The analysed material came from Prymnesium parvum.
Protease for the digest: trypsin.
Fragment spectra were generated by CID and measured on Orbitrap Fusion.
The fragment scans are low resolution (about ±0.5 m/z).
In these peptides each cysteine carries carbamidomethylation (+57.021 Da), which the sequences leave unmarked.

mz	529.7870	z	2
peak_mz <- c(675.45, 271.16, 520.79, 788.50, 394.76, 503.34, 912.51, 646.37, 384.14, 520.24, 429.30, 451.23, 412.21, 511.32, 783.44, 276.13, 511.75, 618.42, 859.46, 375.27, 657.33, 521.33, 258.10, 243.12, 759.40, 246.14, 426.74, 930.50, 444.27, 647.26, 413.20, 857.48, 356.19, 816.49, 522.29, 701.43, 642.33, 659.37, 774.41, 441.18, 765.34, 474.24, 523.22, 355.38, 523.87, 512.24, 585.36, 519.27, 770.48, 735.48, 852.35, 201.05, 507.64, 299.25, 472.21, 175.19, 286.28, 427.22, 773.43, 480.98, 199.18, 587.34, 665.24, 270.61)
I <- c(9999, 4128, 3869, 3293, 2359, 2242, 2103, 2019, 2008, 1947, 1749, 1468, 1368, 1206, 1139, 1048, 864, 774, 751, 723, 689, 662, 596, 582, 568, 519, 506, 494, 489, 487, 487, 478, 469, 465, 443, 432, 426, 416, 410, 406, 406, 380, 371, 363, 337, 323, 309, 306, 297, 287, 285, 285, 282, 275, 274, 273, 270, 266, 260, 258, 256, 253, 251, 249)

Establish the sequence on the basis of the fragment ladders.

Given a precursor m/z of 529.7870 and a charge of 2+, the neutral mass equals 1057.559 Da.

y ions read from the C-terminal end; the starting point is water plus a proton (19.018):
y2 276.13: +257.11 = a gap, perhaps A + W, or C(+57.02) + P, or E + K/Q, or R + T
y3 375.27: +99.14 = V
y4 503.34: +128.07 = K/Q
y5 618.42: +115.08 = D
y6 675.45: +57.03 = G
y7 788.50: +113.05 = L/I
Difference between MH+ and the last y ion: 270.07 = a gap, perhaps N + R

b series from the N-terminal end, starting value H+ (1.007):
b2 271.16: +270.15 = a gap, perhaps N + R
b3 384.14: +112.98 = L/I
b4 441.18: +57.04 = G
b? 783.44: +342.26 = a gap, perhaps R + W
b? 912.51: +129.07 = E
The whole peptide (MH+ - H2O) lies 128.05 above the last b ion, matching K/Q

That gives [gap 270.15]LGD(K/Q)VE(K/Q); these steps do not settle the rest. Each L may be isoleucine.

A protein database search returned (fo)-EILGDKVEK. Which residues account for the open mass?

270.15: (fo)-EI, 270.122 by calculation
Peptide mass: 1057.566 Da (calculated).

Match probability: 90%
Peak assignments: {"y6": 675.45, "b2": 271.16, "prec-H2O++": 520.79, "y7": 788.50, "y7++": 394.76, "y4": 503.34, "b8": 912.51, "b3": 384.14, "y8++": 451.23, "b7": 783.44, "y2": 276.13, "y5": 618.42, "y3": 375.27, "y6-H2O": 657.33, "a2": 243.12, "a3": 356.19, "b4": 441.18, "y7-H2O": 770.48}